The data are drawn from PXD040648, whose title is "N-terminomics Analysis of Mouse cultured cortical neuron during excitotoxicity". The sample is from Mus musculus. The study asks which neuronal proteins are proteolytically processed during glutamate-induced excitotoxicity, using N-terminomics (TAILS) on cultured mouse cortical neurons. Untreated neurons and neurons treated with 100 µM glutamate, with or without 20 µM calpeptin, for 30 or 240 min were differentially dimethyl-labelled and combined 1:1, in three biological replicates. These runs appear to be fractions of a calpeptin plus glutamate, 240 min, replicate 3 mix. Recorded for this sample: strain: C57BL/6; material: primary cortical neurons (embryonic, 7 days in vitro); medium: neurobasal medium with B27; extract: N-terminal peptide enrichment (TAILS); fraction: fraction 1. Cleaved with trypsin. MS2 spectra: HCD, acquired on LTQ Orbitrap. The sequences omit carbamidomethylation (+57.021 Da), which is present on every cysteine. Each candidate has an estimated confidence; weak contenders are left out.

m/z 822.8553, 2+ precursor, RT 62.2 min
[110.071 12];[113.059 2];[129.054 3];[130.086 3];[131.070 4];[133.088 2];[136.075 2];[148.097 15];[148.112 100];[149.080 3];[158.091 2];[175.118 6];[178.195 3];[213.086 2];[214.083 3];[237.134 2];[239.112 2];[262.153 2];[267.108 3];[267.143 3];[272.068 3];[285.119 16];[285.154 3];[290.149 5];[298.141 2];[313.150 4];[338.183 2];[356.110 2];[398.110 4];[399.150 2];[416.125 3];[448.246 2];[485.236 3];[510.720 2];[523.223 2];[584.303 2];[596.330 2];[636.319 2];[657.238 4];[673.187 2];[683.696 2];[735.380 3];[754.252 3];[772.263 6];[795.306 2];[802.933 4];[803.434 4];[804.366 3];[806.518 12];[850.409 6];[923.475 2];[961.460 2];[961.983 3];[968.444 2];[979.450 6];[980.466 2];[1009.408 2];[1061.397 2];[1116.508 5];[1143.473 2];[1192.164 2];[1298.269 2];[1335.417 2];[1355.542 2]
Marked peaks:
285.119  y2
485.236  y4
584.303  y5
1143.473  y10
1355.542  y12
290.149  b2
1061.397  b9
267.108  y2-H2O
148.112  a1
262.153  a2
213.086  internal-PD
237.134  internal-VH
338.183  internal-TVH
399.150  internal-PDGE
657.238  internal-PDGEEE
110.071  imm H
Top hit: (+28.03)-FNPDGEEEDVTVHE, probability 40%